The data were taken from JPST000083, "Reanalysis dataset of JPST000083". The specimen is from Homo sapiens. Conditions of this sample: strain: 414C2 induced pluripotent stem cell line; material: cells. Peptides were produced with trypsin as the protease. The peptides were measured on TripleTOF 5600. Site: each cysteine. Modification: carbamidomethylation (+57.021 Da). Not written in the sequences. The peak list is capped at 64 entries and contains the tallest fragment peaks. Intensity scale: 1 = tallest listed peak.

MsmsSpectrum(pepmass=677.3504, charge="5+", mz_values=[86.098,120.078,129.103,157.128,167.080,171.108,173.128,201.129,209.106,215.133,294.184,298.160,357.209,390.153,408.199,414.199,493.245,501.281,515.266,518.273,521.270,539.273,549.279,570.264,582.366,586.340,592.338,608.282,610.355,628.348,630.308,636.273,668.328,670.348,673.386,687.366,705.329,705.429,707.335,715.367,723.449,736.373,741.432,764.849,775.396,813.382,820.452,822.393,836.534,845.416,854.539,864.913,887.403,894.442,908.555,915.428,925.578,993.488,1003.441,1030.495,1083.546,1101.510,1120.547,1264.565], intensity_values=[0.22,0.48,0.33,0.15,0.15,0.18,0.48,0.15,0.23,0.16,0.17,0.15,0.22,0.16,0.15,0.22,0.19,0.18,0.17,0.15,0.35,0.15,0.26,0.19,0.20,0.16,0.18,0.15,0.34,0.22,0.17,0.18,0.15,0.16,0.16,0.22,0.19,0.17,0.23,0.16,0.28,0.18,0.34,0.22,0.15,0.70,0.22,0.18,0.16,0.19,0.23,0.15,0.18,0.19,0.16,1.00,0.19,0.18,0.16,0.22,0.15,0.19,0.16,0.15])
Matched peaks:
y4	493.245
y7	822.393
y9	1030.495
y13^2	764.849
y14^2	813.382
b9	854.539
b10	925.578
y1-H2O	129.103
y10-H2O	1083.546
y12-H2O^2	705.329
b7-H2O	610.355
b8-H2O	723.449
b9-H2O	836.534
internal LATA	357.209
internal PTFPTY	707.335
immonium L/I	86.098
Call: LGTLATALLAFPSVGPTFPTYYAHADTLCSVK, probability 0.60
Observed mass: 3381.716 Da